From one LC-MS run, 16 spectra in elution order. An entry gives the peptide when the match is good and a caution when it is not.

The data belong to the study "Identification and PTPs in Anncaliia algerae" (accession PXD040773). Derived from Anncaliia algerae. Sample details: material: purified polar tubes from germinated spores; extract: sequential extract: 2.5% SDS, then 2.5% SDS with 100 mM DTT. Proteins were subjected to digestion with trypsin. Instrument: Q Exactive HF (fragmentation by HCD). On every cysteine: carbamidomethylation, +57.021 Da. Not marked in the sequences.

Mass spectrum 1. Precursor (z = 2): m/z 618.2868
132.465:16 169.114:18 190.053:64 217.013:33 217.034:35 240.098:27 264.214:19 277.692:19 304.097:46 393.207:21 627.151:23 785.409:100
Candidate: [+42.0106]-M[+15.9949]NFPCQRPK
Estimated confidence: highly likely
Fragment matches: y(6) = 785.409; y(6)++ = 393.207; b(1) = 190.053; b(2) = 304.097; b(2)-CH4SO = 240.098

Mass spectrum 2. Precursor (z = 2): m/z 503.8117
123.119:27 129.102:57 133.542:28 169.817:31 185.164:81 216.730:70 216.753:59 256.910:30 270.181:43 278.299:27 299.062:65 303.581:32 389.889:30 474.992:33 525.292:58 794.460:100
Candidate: VIGVLGVHGR
Estimated confidence: highly likely
Fragment matches: y(5) = 525.292; y(8) = 794.460; b(3) = 270.181; a(2) = 185.164

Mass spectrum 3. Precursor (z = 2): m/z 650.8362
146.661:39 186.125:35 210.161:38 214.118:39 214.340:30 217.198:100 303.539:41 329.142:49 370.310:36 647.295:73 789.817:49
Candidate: NVDIVIPM[+15.9949]NNR
Estimated confidence: highly likely
Fragment matches: y(5) = 647.295; b(2) = 214.118; b(3) = 329.142; a(2) = 186.125

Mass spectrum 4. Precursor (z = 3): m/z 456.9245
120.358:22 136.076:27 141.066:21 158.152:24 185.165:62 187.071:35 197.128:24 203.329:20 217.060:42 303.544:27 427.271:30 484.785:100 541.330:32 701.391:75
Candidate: ADTIDAALLRPGR
Estimated confidence: highly likely
Fragment matches: y(8)++ = 427.271; y(9)++ = 484.785; y(10)++ = 541.330; b(2) = 187.071

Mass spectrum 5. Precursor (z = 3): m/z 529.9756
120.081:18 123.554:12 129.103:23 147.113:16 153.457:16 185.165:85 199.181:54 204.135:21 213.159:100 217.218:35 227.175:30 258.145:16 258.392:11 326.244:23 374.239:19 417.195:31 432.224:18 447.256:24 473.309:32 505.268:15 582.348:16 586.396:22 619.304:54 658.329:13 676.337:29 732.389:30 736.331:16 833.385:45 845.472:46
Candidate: KGYTPEVNLIVVQK
Estimated confidence: highly likely
Fragment matches: y(1) = 147.113; y(3) = 374.239; y(4) = 473.309; y(5) = 586.396; b(6) = 676.337; y(1)-H2O = 129.103; y(2)-NH3 = 258.145; b(4)-H2O = 432.224; b(6)-H2O = 658.329

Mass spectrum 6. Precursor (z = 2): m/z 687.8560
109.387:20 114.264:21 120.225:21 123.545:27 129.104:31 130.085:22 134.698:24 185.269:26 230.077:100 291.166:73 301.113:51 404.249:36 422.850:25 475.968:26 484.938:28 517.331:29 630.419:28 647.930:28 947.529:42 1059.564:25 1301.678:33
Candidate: DGGAQGCVIIISGK
Estimated confidence: highly likely
Fragment matches: y(3) = 291.166; y(4) = 404.249; y(5) = 517.331; y(6) = 630.419; b(3) = 230.077; b(4) = 301.113; y(1)-H2O = 129.104; y(1)-NH3 = 130.085

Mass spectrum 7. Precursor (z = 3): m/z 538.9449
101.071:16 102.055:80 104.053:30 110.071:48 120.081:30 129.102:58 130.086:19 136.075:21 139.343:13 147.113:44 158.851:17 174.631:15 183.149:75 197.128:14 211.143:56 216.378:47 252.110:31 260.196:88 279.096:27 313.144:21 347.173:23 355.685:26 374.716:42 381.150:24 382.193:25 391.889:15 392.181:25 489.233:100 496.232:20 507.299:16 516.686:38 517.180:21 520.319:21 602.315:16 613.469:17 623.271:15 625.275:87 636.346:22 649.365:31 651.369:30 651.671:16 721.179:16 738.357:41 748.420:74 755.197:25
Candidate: MIHNELEPIYDLK
Estimated confidence: almost certain
Fragment matches: y(1) = 147.113; y(2) = 260.196; y(5) = 651.369; y(6) = 748.420; y(6)++ = 374.716; b(3) = 382.193; b(4) = 496.232; b(5) = 625.275; b(5)++ = 313.144; b(6) = 738.357; y(1)-H2O = 129.102; y(1)-NH3 = 130.086; internal-HNE = 381.150; internal-IYD = 392.181; internal-PIYD = 489.233; internal-PIYDL = 602.315; Imm-E = 102.055; Imm-M = 104.053; Imm-H = 110.071; Imm-Y = 136.075

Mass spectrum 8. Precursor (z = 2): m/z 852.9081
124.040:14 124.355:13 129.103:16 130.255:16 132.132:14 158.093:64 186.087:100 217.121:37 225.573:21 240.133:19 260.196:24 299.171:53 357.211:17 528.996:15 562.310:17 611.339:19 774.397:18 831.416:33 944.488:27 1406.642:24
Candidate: NAINGCMIGYSYTLK
Estimated confidence: highly likely
Fragment matches: y(2) = 260.196; y(5) = 611.339; y(6) = 774.397; y(7) = 831.416; y(12) = 1406.642; b(2) = 186.087; b(3) = 299.171; y(1)-H2O = 129.103; a(2) = 158.093

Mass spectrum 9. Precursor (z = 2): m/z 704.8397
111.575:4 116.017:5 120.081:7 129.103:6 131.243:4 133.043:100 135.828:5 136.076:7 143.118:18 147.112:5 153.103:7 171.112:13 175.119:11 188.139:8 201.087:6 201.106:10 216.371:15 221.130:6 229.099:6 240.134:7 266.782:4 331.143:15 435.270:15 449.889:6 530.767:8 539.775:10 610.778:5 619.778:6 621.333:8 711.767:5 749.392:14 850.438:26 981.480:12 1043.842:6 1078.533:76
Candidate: GLCPMTQADFIR
Estimated confidence: almost certain
Fragment matches: y(1) = 175.119; y(3) = 435.270; y(5) = 621.333; y(6) = 749.392; y(7) = 850.438; y(8) = 981.480; y(9) = 1078.533; y(9)++ = 539.775; b(2) = 171.112; b(3) = 331.143; y(9)-H2O++ = 530.767; y(10)-H2O++ = 610.778; b(2)-H2O = 153.103; a(2) = 143.118; internal-PM-CO = 201.106; internal-PM = 229.099; Imm-F = 120.081; Imm-C(cam) = 133.043

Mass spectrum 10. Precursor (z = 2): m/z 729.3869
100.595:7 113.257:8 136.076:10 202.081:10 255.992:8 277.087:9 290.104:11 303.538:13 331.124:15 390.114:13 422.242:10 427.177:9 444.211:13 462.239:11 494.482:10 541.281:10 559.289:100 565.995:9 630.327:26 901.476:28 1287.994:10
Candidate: ISNELSALAPPSMK
Estimated confidence: highly likely
Fragment matches: y(4) = 462.239; y(5) = 559.289; y(6) = 630.327; y(9) = 901.476; b(4) = 444.211; y(5)-H2O = 541.281; b(4)-NH3 = 427.177; internal-SN = 202.081; internal-SNE = 331.124

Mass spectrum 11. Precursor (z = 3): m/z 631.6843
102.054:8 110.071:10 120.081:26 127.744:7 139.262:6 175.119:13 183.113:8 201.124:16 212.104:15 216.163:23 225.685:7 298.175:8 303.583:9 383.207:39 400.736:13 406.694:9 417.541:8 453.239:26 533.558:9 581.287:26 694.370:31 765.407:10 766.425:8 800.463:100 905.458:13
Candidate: HAIAMGIAASAVPSLLQSR
Estimated confidence: highly likely
Fragment matches: y(1) = 175.119; y(7) = 800.463; y(7)++ = 400.736; b(6) = 581.287; b(7) = 694.370; b(8) = 765.407; b(8)++ = 383.207; b(10)-H2O = 905.458; b(10)-H2O++ = 453.239; internal-SL-H2O = 183.113; internal-SL = 201.124; internal-PSL = 298.175; Imm-H = 110.071

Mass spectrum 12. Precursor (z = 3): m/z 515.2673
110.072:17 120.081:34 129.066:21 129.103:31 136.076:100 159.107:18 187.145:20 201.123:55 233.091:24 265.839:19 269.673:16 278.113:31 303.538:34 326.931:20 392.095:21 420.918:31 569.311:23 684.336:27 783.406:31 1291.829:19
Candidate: YNLEQIVDSLHGR
Estimated confidence: highly likely
Fragment matches: y(5) = 569.311; y(6) = 684.336; y(7) = 783.406; b(2) = 278.113; Imm-H = 110.072; Imm-Y = 136.076

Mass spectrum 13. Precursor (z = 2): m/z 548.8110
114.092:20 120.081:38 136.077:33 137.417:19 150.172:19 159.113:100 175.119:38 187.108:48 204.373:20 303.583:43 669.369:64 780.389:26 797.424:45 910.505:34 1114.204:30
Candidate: SVLQSFFLR
Estimated confidence: highly likely
Fragment matches: y(1) = 175.119; y(5) = 669.369; y(6) = 797.424; y(7) = 910.505; b(2) = 187.108; y(6)-NH3 = 780.389; a(2) = 159.113; Imm-F = 120.081

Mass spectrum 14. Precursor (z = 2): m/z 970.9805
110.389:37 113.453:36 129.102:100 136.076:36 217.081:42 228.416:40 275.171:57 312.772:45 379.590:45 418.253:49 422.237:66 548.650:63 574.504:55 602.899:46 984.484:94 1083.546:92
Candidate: TDVDADKIVAEGAAYFGAK
Estimated confidence: highly likely
Fragment matches: y(3) = 275.171; y(4) = 422.237; y(10) = 984.484; y(11) = 1083.546; b(2) = 217.081; y(1)-H2O = 129.102; Imm-Y = 136.076

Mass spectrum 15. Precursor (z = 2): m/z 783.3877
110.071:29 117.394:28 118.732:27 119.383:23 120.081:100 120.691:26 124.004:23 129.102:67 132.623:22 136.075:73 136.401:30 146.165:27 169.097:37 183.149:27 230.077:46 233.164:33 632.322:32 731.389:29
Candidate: NDDYTLLVAEIDGK
Estimated confidence: about even
Fragment matches: y(6) = 632.322; y(7) = 731.389; b(2) = 230.077; y(1)-H2O = 129.102; Imm-Y = 136.075

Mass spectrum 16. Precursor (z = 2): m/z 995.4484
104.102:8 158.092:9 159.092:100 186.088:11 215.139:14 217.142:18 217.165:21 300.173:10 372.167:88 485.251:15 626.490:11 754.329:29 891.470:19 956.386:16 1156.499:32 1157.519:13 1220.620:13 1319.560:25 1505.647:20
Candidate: NAWLWYSLSDFCNTGR
Estimated confidence: highly likely
Fragment matches: y(6) = 754.329; y(8) = 956.386; y(10) = 1156.499; y(11) = 1319.560; y(12) = 1505.647; b(2) = 186.088; b(3) = 372.167; b(4) = 485.251; a(2) = 158.092; internal-WL = 300.173; Imm-W = 159.092